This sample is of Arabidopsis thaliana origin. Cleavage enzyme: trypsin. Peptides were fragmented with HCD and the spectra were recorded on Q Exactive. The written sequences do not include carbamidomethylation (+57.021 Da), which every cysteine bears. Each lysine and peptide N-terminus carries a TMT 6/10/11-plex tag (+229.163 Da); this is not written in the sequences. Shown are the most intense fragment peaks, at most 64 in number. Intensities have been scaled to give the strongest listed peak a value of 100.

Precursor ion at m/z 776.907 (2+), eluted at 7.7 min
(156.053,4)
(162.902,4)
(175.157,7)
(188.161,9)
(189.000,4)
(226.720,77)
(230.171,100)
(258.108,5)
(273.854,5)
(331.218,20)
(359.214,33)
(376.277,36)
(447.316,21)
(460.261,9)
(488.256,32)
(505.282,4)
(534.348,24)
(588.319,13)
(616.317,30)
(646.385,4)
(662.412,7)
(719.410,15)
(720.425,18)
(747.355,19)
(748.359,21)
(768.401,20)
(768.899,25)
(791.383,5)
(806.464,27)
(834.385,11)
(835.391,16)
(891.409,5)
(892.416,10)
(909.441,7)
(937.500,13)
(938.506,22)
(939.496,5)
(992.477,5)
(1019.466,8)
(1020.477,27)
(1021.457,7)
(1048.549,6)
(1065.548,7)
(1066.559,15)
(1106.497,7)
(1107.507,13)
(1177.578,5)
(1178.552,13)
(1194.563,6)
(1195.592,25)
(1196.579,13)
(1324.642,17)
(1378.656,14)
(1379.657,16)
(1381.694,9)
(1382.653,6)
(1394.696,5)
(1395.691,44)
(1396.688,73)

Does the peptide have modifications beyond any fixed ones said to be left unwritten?
No, there is none to report.

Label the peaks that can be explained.
y1 = 376.277, y2 = 447.316, y3 = 534.348, y4 = 662.412, y5 = 719.410, y6 = 806.464, y7 = 937.500, y8 = 1065.548, b1 = 359.214, b2 = 488.256, b3 = 616.317, b4 = 747.355, b5 = 834.385, b6 = 891.409, b7 = 1019.466, b8 = 1106.497, y8-NH3 = 1048.549, a1 = 331.218, a2 = 460.261, a3 = 588.319, prec-NH3++ = 768.401, tag ion = 230.171, prec-NH3++ M+1 = 768.899

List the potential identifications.
EEQMSGQSAK - fairly high, 90%

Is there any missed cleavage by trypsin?
Count: 0.

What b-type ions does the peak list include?
b1, b2, b3, b4, b5, b6, b7 and b8.

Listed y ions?
y1, y2, y3, y4, y5, y6, y7 and y8.

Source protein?
Glycine--tRNA ligase, mitochondrial 1 (At1g29880, O23627), residues 376 to 385; it is shared, with other genes numbering 6.